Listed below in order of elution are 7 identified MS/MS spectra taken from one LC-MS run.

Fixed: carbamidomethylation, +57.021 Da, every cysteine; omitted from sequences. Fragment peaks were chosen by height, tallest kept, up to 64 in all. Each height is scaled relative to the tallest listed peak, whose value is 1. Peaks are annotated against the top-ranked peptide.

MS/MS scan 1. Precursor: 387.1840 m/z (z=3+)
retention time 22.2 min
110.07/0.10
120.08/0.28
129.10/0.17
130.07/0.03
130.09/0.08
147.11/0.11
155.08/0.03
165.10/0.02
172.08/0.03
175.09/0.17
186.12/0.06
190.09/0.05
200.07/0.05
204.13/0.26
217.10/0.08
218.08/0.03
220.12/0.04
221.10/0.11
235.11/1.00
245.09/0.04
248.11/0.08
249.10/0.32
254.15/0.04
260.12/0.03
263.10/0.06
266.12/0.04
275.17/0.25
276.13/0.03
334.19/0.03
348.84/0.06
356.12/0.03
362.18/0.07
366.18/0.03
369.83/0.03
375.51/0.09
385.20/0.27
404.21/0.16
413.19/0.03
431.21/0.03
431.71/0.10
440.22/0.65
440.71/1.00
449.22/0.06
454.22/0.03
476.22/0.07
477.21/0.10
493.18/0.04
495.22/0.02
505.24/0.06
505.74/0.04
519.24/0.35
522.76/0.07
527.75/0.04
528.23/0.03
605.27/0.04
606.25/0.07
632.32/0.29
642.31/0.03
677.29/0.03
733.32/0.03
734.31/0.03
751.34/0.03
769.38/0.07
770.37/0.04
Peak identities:
mz,ion
235.11,a2
440.71,y8-NH3++
440.22,y8-H2O++
519.24,y5
632.32,y6
120.08,F immonium
385.20,y7++
204.13,y2
275.17,y3
129.10,y1-H2O
404.21,y4
147.11,y1
110.07,H immonium
130.09,y1-NH3
769.38,y7
522.76,y9++
186.12,y2-H2O
348.84,y9+++
263.10,b2
449.22,y8++
266.12,internal QH
245.09,b2-H2O
413.19,internal FQH
366.18,internal HID
260.12,y5++
276.13,internal FQ
495.22,internal HIDE
Top candidate: DFQHIDEAGK
How sure: almost certain
Mods: none | Explained intensity: 72%

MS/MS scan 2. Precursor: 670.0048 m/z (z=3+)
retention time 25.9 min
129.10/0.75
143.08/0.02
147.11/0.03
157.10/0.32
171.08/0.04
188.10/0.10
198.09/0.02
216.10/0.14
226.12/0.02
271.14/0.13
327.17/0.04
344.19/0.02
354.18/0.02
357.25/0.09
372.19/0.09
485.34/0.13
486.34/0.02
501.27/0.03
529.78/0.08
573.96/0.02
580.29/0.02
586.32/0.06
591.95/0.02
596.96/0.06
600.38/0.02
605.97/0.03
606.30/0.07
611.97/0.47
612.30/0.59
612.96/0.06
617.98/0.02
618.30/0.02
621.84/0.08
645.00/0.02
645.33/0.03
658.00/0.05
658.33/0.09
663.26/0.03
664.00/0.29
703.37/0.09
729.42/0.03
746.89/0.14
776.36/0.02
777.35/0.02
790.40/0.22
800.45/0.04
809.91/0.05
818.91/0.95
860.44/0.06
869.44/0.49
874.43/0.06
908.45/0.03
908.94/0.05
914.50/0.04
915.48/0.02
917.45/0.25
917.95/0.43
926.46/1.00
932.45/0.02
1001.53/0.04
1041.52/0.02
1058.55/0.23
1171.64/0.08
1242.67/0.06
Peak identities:
mz,ion
926.46,y18++
818.91,y16++
129.10,a2
869.44,y17++
917.95,y18-NH3++
157.10,b2
664.00,precursor-H2O+++
917.45,y18-H2O++
1058.55,y10
790.40,y15++
216.10,internal NT
746.89,y14++
485.34,y4
271.14,b3
188.10,internal NT-CO
357.25,y3
372.19,b4
703.37,y13++
621.84,y12++
529.78,y10++
1171.64,y11
586.32,y11++
1242.67,y12
860.44,y17-H2O++
809.91,y16-H2O++
1001.53,y9
914.50,y8
800.45,y7
729.42,y6
147.11,y1
501.27,y9++
617.98,y18+++
1041.52,y10-NH3
354.18,b4-H2O
198.09,internal NT-H2O
932.45,b10-H2O
344.19,a4
Top candidate: GVNTGSSYALGSNAEDKPIK
How sure: almost certain
Mods: none | Explained intensity: 77%

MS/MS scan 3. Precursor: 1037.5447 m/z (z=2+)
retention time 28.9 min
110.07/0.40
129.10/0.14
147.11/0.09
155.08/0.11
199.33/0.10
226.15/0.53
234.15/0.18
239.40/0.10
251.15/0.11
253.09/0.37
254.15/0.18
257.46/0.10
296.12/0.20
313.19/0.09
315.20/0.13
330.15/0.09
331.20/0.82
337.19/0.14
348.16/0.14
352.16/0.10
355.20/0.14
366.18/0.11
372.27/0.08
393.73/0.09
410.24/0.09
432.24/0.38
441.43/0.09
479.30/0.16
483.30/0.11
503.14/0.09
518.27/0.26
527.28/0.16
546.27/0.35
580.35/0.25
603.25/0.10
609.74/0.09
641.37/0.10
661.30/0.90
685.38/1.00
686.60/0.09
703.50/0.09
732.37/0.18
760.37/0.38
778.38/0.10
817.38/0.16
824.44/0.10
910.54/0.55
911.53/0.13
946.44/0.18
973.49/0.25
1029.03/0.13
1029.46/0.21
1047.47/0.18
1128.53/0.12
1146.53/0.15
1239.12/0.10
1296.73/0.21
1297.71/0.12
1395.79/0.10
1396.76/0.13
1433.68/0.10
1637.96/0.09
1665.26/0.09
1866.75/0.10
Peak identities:
mz,ion
685.38,y7
661.30,b6-H2O
331.20,y3
910.54,y9
226.15,internal PK
110.07,H immonium
760.37,b7-H2O
432.24,y4
253.09,internal HD
546.27,b5-H2O
580.35,internal PKPGVT
1296.73,y13
296.12,b3-H2O
1047.47,b10-H2O
234.15,y2
254.15,internal PGV
946.44,b9-H2O
479.30,internal PKPGV
817.38,b8-H2O
1146.53,b11-H2O
355.20,internal PGVT
129.10,y1-H2O
1029.03,precursor-NH3++
251.15,internal LH
155.08,internal PG
1395.79,y14
824.44,y16++
778.38,b7
352.16,internal HDV
147.11,y1
313.19,y3-H2O
Top candidate: EPSLHDVGETVPKPGVTPSK
How sure: highly likely
Mods: none | Explained intensity: 69%

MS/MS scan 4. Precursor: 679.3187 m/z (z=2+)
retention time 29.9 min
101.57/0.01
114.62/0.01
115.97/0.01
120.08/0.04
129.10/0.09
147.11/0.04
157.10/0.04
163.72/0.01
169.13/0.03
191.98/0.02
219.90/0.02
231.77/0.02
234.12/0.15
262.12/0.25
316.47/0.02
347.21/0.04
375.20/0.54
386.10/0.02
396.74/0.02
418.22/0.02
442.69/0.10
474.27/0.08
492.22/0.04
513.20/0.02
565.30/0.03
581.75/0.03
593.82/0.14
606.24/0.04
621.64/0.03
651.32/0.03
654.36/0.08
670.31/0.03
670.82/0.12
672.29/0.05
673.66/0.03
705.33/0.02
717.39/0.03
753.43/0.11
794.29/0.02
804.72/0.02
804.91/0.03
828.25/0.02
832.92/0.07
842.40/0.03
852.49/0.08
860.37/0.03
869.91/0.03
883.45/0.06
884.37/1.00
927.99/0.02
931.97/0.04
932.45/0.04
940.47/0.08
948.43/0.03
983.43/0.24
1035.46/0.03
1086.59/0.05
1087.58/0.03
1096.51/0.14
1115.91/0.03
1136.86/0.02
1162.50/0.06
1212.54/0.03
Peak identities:
mz,ion
884.37,y7
375.20,b3
262.12,b2
983.43,y8
234.12,a2
1096.51,y9
442.69,y7++
474.27,b4
672.29,y5
347.21,a3
120.08,F immonium
492.22,y8++
670.31,precursor-H2O++
Top candidate: NFLVPDCEHAR
How sure: highly likely
Mods: only the fixed ones | Explained intensity: 57%

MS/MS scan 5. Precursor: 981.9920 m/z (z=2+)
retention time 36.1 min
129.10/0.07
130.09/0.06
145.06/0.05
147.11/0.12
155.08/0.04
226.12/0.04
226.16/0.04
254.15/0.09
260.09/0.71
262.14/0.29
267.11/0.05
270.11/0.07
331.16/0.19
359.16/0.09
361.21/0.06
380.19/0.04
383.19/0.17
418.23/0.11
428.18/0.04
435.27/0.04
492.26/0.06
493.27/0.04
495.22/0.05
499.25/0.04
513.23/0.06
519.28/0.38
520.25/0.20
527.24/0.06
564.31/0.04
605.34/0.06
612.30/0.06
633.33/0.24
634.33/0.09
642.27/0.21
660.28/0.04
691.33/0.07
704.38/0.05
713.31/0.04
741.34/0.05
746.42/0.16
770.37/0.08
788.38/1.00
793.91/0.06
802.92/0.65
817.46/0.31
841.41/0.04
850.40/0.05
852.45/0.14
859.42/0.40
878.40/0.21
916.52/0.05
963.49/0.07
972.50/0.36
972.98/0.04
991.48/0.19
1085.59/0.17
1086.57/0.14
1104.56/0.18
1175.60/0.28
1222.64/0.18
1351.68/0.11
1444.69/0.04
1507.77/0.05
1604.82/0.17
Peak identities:
mz,ion
788.38,y8
260.09,b3
802.92,y16++
859.42,y9
519.28,y5
972.50,y10
262.14,y2
1175.60,b12
633.33,internal PGVEHI
878.40,b9
520.25,internal PGVEH
331.16,a4
991.48,b10
1104.56,b11
1222.64,y12
1604.82,y16
1085.59,y11
383.19,internal PGVE
852.45,y17++
147.11,y1
418.23,y4
1351.68,y13
254.15,internal VPG
359.16,b4
770.37,y8-H2O
963.49,a10
270.11,internal PGD
691.33,y7
129.10,y1-H2O
513.23,b6
612.30,b7
527.24,internal PGDTGV
130.09,y1-NH3
793.91,y16-H2O++
361.21,y3
267.11,internal EH
850.40,a9
145.06,b2
1507.77,y15
741.34,b8
495.22,b6-H2O
155.08,internal PG
380.19,internal EHI
435.27,internal HILA
226.12,internal APG
841.41,y9-H2O
972.98,precursor-H2O++
1444.69,b15
428.18,internal PGDTG
Top candidate: SGDVPGVEHILAPGDTGVDK
How sure: almost certain
Mods: none | Explained intensity: 85%

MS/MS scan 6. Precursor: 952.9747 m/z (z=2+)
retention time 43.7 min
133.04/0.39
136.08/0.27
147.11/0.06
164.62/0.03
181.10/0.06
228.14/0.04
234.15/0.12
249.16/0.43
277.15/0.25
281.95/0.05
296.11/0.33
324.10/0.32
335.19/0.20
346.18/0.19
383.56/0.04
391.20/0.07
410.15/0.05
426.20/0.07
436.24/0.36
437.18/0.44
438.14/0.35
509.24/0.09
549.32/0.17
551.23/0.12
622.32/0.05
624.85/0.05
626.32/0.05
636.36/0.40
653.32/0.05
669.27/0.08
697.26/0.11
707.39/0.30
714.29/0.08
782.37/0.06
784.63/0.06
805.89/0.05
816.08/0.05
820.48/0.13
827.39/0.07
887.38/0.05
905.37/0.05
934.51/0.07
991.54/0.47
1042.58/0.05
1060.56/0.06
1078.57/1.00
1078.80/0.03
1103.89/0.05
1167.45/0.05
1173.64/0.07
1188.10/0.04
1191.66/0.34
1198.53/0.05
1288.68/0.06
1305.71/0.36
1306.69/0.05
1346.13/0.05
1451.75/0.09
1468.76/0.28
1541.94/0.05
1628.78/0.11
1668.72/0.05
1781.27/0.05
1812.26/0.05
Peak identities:
mz,ion
1078.57,y11
991.54,y10
437.18,b3
249.16,a2
636.36,y6
133.04,C(cam) immonium
436.24,y4
1305.71,y13
438.14,internal CYN
1191.66,y12
296.11,internal YC-CO
324.10,internal YC
707.39,y7
1468.76,y14
136.08,Y immonium
277.15,b2
335.19,y3
549.32,y5
820.48,y8
234.15,y2
551.23,internal CYNL
1628.78,y15
697.26,b5-NH3
1451.75,y14-NH3
714.29,b5
827.39,b6
934.51,y9
1173.64,y12-H2O
391.20,internal YNL
1288.68,y13-NH3
147.11,y1
1060.56,y11-H2O
805.89,y15-H2O++
228.14,internal NL
Top candidate: LYCYNLSGNLASLTTSK
How sure: almost certain
Mods: only the fixed ones | Explained intensity: 82%

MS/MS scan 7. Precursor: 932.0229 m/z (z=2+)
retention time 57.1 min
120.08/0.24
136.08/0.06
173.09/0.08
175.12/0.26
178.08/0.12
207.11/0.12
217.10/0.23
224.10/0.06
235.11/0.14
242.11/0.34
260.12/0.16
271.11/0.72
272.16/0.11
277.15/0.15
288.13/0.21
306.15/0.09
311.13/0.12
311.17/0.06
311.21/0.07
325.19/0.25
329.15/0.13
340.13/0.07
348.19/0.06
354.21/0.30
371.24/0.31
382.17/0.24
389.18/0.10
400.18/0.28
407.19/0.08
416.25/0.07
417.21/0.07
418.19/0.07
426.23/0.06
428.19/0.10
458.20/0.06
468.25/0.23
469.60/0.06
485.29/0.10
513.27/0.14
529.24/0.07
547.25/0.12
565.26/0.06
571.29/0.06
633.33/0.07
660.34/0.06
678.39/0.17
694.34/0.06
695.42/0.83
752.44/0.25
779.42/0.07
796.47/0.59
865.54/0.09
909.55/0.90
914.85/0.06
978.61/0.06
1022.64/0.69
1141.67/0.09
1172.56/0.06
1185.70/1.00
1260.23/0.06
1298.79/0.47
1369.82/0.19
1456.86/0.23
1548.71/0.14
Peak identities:
mz,ion
1185.70,y10
909.55,y8
695.42,y6
1022.64,y9
796.47,y7
1298.79,y11
242.11,internal SAT-H2O
371.24,y3
354.21,y3-NH3
175.12,y1
325.19,internal PLN
120.08,F immonium
217.10,b2-H2O
1456.86,y13
468.25,y4-NH3
288.13,b3-H2O
1369.82,y12
678.39,y6-NH3
260.12,internal SAT
277.15,internal LY
235.11,b2
207.11,a2
547.25,b6-H2O
272.16,internal SAL
389.18,b4-H2O
485.29,y4
306.15,b3
173.09,internal AT
407.19,b4
565.26,b6
136.08,Y immonium
311.17,internal NPV
660.34,b7-H2O
348.19,internal ALY
426.23,internal TPLN
Top candidate: FSATSALYILTPLNPVR
How sure: almost certain
Mods: none | Explained intensity: 72%

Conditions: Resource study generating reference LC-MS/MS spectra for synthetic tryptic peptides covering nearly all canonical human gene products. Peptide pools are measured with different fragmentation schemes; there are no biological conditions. Experimental condition: run type: standard. Precursors were fragmented using HCD. Origin: chemical peptide synthesis.